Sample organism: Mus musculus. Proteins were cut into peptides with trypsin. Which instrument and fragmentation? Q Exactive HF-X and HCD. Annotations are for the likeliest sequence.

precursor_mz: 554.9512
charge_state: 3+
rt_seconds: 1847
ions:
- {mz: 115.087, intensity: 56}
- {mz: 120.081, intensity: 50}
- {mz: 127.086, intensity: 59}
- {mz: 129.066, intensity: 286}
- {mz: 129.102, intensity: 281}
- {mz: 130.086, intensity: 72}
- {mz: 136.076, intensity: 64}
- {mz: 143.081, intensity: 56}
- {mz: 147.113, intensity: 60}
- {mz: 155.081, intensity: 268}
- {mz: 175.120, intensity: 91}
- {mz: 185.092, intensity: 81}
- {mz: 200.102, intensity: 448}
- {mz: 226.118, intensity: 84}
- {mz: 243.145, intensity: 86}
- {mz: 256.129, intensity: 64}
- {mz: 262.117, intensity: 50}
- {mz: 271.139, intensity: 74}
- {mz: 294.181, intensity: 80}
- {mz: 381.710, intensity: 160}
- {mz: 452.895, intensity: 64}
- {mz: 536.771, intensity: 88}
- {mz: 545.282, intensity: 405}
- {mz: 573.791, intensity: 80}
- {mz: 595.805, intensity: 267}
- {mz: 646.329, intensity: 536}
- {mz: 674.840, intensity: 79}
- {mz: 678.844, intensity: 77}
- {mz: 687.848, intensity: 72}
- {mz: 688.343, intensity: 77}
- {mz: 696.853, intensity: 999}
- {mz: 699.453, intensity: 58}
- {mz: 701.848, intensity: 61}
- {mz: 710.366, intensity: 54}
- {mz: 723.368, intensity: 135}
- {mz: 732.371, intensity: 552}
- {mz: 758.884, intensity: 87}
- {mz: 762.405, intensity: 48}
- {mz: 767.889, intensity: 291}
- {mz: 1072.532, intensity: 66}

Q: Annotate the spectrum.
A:
y1 +R 175.12
y5++ 381.71
y8++ +PTE 545.28
y9++ +T 595.81
y10++ +T 646.33
y11++ +T 696.85
y12++ +A 732.37
y13++ +A 767.89
b2 +GA 129.07
b3 +A 200.10
b4 +A 271.14
y8-NH3 1072.53
y8-NH3++ 536.77
y11-H2O++ 687.85
y11-NH3++ 688.34
y12-H2O++ 723.37
y13-H2O++ 758.88
a4 243.15
int. AA-CO 115.09
int. AA 143.08
F immonium 120.08

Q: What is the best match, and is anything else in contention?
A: GAAATTTPTEHRFFR 99%

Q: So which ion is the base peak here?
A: The peak at m/z 696.853 comes from y11++, that is, the last 11 residues (TTTPTEHRFFR), charge 2+.

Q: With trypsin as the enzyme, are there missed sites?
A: 1, located after R12.